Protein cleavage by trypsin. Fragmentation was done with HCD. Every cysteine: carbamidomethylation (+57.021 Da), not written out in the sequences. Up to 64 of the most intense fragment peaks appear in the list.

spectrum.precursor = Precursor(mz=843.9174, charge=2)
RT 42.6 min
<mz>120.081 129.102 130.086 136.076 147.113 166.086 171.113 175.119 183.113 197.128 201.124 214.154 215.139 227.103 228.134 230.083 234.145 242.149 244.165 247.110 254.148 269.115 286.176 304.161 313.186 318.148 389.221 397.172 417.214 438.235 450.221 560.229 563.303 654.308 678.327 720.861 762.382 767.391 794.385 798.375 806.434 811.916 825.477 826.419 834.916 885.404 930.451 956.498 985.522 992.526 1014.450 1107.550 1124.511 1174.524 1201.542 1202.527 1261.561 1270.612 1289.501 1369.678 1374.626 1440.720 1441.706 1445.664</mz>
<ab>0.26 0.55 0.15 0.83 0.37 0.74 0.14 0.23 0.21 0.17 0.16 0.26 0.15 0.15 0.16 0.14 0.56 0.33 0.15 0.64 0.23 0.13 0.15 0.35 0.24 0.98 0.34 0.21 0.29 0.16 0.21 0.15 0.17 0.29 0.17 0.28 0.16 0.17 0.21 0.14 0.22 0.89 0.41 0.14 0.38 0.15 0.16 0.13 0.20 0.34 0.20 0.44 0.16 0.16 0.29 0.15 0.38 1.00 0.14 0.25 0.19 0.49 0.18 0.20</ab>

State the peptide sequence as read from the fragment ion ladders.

A neutral mass of 1685.820 Da follows from the precursor at m/z 843.9174 with charge 2+.

Here is the y series, read from the C-terminus and starting from water plus a proton (19.018):
y1 147.113: +128.095 = K
y2 234.145: +87.032 = S
y4 450.221: +216.076 = maybe D + T, or E + S; order not shown
y5 563.303: +113.082 = L/I
y6 678.327: +115.024 = D
y7 806.434: +128.107 = K
y 992.526: +186.092 = maybe W, or S + V; order not shown
y 1107.550: +115.024 = D
y 1270.612: +163.062 = Y
y 1369.678: +99.066 = V
y 1440.720: +71.042 = A
From the last y ion to the whole peptide (MH+): 246.11 = maybe M(+15.99) + V; order not shown

b series from the N-terminal end, starting value H+ (1.007):
b2 247.110: +246.103 = maybe M(+15.99) + V; order not shown
b3 318.148: +71.038 = A
b4 417.214: +99.066 = V
b 1124.511: +707.297 = a stretch that the mass alone does not identify

The steps fix [246.103]AVYD[186.092]KDL[216.076]SK, where a mass stands for residues that they leave open. L is written for L/I.

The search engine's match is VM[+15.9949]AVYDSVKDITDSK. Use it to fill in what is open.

Gap 246.103 -> VM[+15.9949] (246.104)
Gap 186.092 -> SV (186.100)
Gap 216.076 -> TD (216.075)
Total: 1685.818 Da calculated, 1685.820 Da from the precursor.

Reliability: 99%
Labelled peaks: {"y11": 1270.61, "b3": 318.15, "prec-CH4SO^2": 811.92, "imm Y": 136.08, "b2": 247.11, "y2": 234.15, "y1-H2O": 129.10, "y13": 1440.72, "y10": 1107.55, "prec-H2O^2": 834.92, "y1": 147.11, "y9": 992.53, "a4": 389.22, "b4": 417.21, "y13^2": 720.86, "y12": 1369.68, "b3-CH4SO": 254.15, "y7": 806.43, "y4": 450.22, "b2-CH4SO": 183.11, "y14^2": 794.39, "int(IT-H2O)": 197.13, "y5": 563.30, "y6": 678.33, "b10": 1124.51, "y14-CH4SO^2": 762.38, "int(IT)": 215.14, "y1-NH3": 130.09, "int(AV)": 171.11}